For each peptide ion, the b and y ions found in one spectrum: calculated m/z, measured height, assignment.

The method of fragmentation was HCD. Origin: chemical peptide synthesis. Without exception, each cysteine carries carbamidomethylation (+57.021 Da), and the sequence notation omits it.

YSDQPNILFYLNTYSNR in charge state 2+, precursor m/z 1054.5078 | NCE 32
175.119 / 9.0 y1, 251.103 / 32.0 b2, 289.162 / 4.0 y2, 366.130 / 19.0 b3, 376.194 / 13.0 y3
494.188 / 14.0 b4, 539.257 / 11.0 y4, 640.305 / 14.0 y5, 705.284 / 4.0 b6, 754.348 / 34.0 y6
818.368 / 7.0 b7, 867.432 / 37.0 y7, 931.452 / 4.0 b8, 1030.495 / 65.0 y8, 1177.564 / 100.0 y9
1290.648 / 98.0 y10, 1403.732 / 19.0 y11, 1517.775 / 12.0 y12, 1614.828 / 88.0 y13

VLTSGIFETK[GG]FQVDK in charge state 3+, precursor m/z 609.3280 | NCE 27
147.113 / 10.0 y1, 213.160 / 56.0 b2, 262.140 / 23.0 y2, 314.207 / 6.0 b3, 361.208 / 15.0 y3
439.740 / 3.0 y6²⁺, 458.261 / 2.0 b5, 489.267 / 14.0 y4, 490.264 / 11.0 y7²⁺, 554.785 / 2.0 y8²⁺
628.320 / 20.0 y9²⁺, 636.335 / 30.0 y5, 684.862 / 6.0 y10²⁺, 713.372 / 19.0 y11²⁺, 756.888 / 21.0 y12²⁺
807.412 / 100.0 y13²⁺, 847.456 / 3.0 b8, 863.954 / 22.0 y14²⁺, 878.473 / 14.0 y6, 979.521 / 25.0 y7
1108.563 / 21.0 y8, 1255.632 / 35.0 y9, 1368.716 / 2.0 y10, 1425.737 / 2.0 y11

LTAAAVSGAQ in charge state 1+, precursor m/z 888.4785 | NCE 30
147.076 / 45.0 y1, 215.139 / 11.0 b2, 218.114 / 17.0 y2, 275.135 / 17.0 y3, 286.176 / 13.0 b3
357.213 / 37.0 b4, 362.167 / 56.0 y4, 428.250 / 100.0 b5, 461.235 / 38.0 y5, 527.319 / 41.0 b6
532.273 / 14.0 y6, 603.310 / 6.0 y7, 614.351 / 13.0 b7, 671.372 / 15.0 b8, 674.347 / 4.0 y8
742.409 / 12.0 b9

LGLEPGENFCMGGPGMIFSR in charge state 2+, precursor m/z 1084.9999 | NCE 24
171.113 / 1.0 b2, 175.119 / 2.0 y1, 262.151 / 3.0 y2, 284.197 / 4.0 b3, 409.219 / 6.0 y3
413.239 / 8.0 b4, 522.303 / 5.0 y4, 696.356 / 3.0 b7, 807.418 / 6.0 y7, 810.399 / 2.0 b8
864.440 / 5.0 y8, 878.884 / 100.0 y16²⁺, 921.461 / 9.0 y9, 943.405 / 6.0 y17²⁺, 957.468 / 3.0 b9
999.947 / 1.0 y18²⁺, 1052.502 / 4.0 y10, 1117.498 / 1.0 b10, 1212.532 / 7.0 y11, 1248.539 / 2.0 b11
1359.601 / 4.0 y12, 1362.582 / 1.0 b13, 1473.644 / 5.0 y13, 1659.708 / 2.0 y15, 1756.760 / 16.0 y16

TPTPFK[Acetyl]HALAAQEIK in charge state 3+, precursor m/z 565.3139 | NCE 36
147.113 / 46.0 y1, 199.108 / 79.0 b2, 260.197 / 47.0 y2, 300.155 / 15.0 b3, 389.239 / 9.0 y3
426.224 / 16.0 b7²⁺, 461.743 / 12.0 b8²⁺, 490.780 / 23.0 y9²⁺, 517.298 / 12.0 y4, 518.285 / 5.0 b9²⁺
553.803 / 7.0 b10²⁺, 575.833 / 22.0 y10²⁺, 588.335 / 28.0 y5, 589.322 / 7.0 b11²⁺, 649.367 / 23.0 y11²⁺
653.351 / 10.0 b12²⁺, 659.372 / 52.0 y6, 697.893 / 100.0 y12²⁺, 748.417 / 29.0 y13²⁺, 772.456 / 47.0 y7
843.493 / 60.0 y8, 922.478 / 2.0 b8, 980.552 / 51.0 y9, 1150.658 / 13.0 y10, 1177.636 / 3.0 b11
1297.726 / 3.0 y11

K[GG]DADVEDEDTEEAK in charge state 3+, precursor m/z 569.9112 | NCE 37
147.113 / 55.0 y1, 218.150 / 58.0 y2, 347.193 / 32.0 y3, 358.172 / 23.0 b2, 429.209 / 23.0 b3
476.235 / 33.0 y4, 544.236 / 96.0 b4, 577.283 / 49.0 y5, 643.305 / 100.0 b5, 692.310 / 69.0 y6
772.347 / 20.0 b6, 821.352 / 21.0 y7, 887.374 / 14.0 b7, 936.379 / 44.0 y8

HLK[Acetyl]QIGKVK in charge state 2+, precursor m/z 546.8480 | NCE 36
147.113 / 92.0 y1, 246.181 / 46.0 y2, 251.150 / 100.0 b2, 374.276 / 9.0 y3, 421.256 / 32.0 b3
431.298 / 31.0 y4, 473.795 / 44.0 b8²⁺, 478.319 / 6.0 y8²⁺, 544.382 / 25.0 y5, 549.314 / 70.0 b4
662.398 / 60.0 b5, 672.440 / 14.0 y6, 719.420 / 63.0 b6, 842.546 / 73.0 y7, 847.515 / 29.0 b7
946.583 / 7.0 b8, 955.630 / 42.0 y8

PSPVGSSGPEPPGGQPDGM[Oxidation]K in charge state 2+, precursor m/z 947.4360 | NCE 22
351.170 / 17.0 y3, 381.213 / 10.0 b4, 438.235 / 4.0 b5, 525.267 / 5.0 b6, 563.249 / 19.0 y5
612.299 / 6.0 b7, 669.320 / 8.0 b8, 691.308 / 2.0 y6, 757.333 / 1.0 y16²⁺, 805.351 / 2.0 y8
855.394 / 100.0 y18²⁺, 895.416 / 57.0 b10, 898.910 / 12.0 y19²⁺, 902.404 / 5.0 y9, 992.468 / 3.0 b11
999.456 / 67.0 y10, 1146.543 / 3.0 b13, 1203.564 / 1.0 b14, 1225.552 / 12.0 y12, 1282.573 / 10.0 y13
1331.623 / 17.0 b15, 1369.605 / 8.0 y14, 1456.637 / 5.0 y15, 1513.659 / 8.0 y16, 1543.702 / 14.0 b17

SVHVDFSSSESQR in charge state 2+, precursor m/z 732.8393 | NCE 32
175.119 / 7.0 y1, 187.108 / 2.0 b2, 324.167 / 77.0 b3, 390.210 / 10.0 y3, 423.235 / 11.0 b4
538.262 / 9.0 b5, 606.284 / 5.0 y5, 639.789 / 68.0 y11²⁺, 685.330 / 2.0 b6, 689.323 / 4.0 y12²⁺
693.316 / 8.0 y6, 772.362 / 3.0 b7, 780.348 / 23.0 y7, 927.417 / 38.0 y8, 1042.444 / 100.0 y9
1141.512 / 71.0 y10, 1278.571 / 7.0 y11

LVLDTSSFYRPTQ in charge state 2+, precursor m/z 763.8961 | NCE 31
147.076 / 8.0 y1, 213.160 / 100.0 b2, 248.124 / 5.0 y2, 326.244 / 7.0 b3, 345.177 / 20.0 y3
441.271 / 8.0 b4, 501.278 / 21.0 y4, 542.318 / 3.0 b5, 664.341 / 33.0 y5, 811.410 / 29.0 y6
898.442 / 51.0 y7, 985.474 / 55.0 y8, 1086.521 / 57.0 y9, 1182.615 / 11.0 b10, 1201.548 / 67.0 y10
1314.632 / 79.0 y11, 1413.701 / 4.0 y12

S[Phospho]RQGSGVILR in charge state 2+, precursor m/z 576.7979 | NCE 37
175.119 / 75.0 y1, 288.203 / 10.0 y2, 401.287 / 11.0 y3, 493.299 / 100.0 y9²⁺, 557.377 / 16.0 y5
644.409 / 11.0 y6, 701.430 / 46.0 y7, 829.489 / 54.0 y8

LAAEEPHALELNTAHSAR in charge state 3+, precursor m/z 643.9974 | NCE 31
175.119 / 9.0 y1, 185.128 / 61.0 b2, 235.627 / 6.0 y4²⁺, 246.156 / 4.0 y2, 256.166 / 14.0 b3
271.146 / 3.0 y5²⁺, 321.670 / 4.0 y6²⁺, 333.188 / 12.0 y3, 378.691 / 4.0 y7²⁺, 385.208 / 6.0 b4
435.233 / 5.0 y8²⁺, 470.247 / 26.0 y4, 499.754 / 2.0 y9²⁺, 514.251 / 3.0 b5, 531.267 / 3.0 b10²⁺
541.284 / 16.0 y5, 556.296 / 3.0 y10²⁺, 587.809 / 1.0 b11²⁺, 591.815 / 7.0 y11²⁺, 642.332 / 16.0 y6
644.830 / 1.0 b12²⁺, 660.344 / 24.0 y12²⁺, 708.871 / 100.0 y13²⁺, 748.362 / 6.0 b7, 756.375 / 21.0 y7
773.392 / 13.0 y14²⁺, 819.400 / 5.0 b8, 837.913 / 17.0 y15²⁺, 842.918 / 2.0 b16²⁺, 869.459 / 15.0 y8
873.432 / 86.0 y16²⁺, 908.950 / 55.0 y17²⁺, 932.484 / 2.0 b9, 998.501 / 20.0 y9, 1061.526 / 7.0 b10
1111.585 / 21.0 y10, 1174.610 / 3.0 b11, 1182.623 / 22.0 y11, 1288.653 / 2.0 b12, 1319.682 / 5.0 y12
1416.734 / 4.0 y13

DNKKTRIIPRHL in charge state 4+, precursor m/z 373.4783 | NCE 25
132.102 / 21.9 y1, 230.077 / 4.9 b2, 269.161 / 2.4 y2, 335.882 / 7.3 y8³⁺, 378.580 / 17.1 y9³⁺
408.251 / 12.2 b10³⁺, 421.279 / 39.0 y10³⁺, 425.262 / 7.3 y3, 453.937 / 100.0 b11³⁺, 459.293 / 17.1 y11³⁺
485.296 / 2.4 b8²⁺, 503.319 / 12.2 y8²⁺, 522.315 / 21.9 y4, 567.367 / 19.5 y9²⁺, 611.873 / 26.8 b10²⁺

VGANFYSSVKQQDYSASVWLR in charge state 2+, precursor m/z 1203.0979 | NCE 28
474.282 / 33.3 y3, 981.515 / 100.0 y8, 1181.595 / 33.3 b11, 1224.601 / 33.3 y10, 1352.659 / 66.7 y11
1480.754 / 66.7 y12